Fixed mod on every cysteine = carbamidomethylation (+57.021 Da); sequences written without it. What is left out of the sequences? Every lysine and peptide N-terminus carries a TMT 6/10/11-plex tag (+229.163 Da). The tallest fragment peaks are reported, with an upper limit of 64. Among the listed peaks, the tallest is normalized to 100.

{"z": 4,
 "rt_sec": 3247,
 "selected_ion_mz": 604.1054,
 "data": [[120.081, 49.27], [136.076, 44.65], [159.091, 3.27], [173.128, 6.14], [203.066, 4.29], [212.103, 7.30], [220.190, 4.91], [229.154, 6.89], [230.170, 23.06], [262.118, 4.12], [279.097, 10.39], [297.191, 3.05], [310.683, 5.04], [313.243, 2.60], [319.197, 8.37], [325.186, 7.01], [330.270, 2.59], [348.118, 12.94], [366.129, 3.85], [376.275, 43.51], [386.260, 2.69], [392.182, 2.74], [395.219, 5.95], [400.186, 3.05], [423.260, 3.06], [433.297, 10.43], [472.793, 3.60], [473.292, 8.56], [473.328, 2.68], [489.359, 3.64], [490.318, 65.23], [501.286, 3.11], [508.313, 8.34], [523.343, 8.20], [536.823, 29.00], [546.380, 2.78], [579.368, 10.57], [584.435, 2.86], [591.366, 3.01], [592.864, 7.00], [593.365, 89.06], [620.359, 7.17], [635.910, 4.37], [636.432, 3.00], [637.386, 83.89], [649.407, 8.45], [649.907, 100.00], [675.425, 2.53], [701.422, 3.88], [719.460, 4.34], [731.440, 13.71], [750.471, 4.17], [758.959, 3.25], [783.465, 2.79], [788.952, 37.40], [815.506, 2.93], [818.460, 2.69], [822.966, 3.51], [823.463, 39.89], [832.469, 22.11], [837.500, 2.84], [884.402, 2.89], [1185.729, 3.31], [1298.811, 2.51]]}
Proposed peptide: KEEVAGLLYDSIFNK [very high]
Mods: only the fixed ones | Calculated mass: 2412.3873 Da | Intensity explained: 83% | Backbone bonds with an ion: 12 of 14 | Residues whose order the peaks leave open: K1-E3
Annotation:
376.275	y1
490.318	y2
637.386	y3
319.197	y3 2+
750.471	y4
837.500	y5
423.260	b3 2+
472.793	b4 2+
508.313	b5 2+
536.823	b6 2+
1185.729	b7
593.365	b7 2+
1298.811	b8
649.907	b8 2+
731.440	b9 2+
788.952	b10 2+
832.469	b11 2+
473.292	y2-NH3
620.359	y3-NH3
310.683	y3-NH3 2+
823.463	b11-H2O 2+
203.066	internal DS
262.118	internal FN
279.097	internal YD
348.118	internal YDS-H2O
366.129	internal YDS
392.182	internal LYD
120.081	immonium F
136.076	immonium Y
230.170	intact tag

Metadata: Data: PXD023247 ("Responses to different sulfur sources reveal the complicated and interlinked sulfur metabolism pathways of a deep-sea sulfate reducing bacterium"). Material from Oceanidesulfovibrio marinus was analysed. Enzyme used for proteolysis: trypsin. Instrument = Q Exactive Plus; fragmentation = HCD.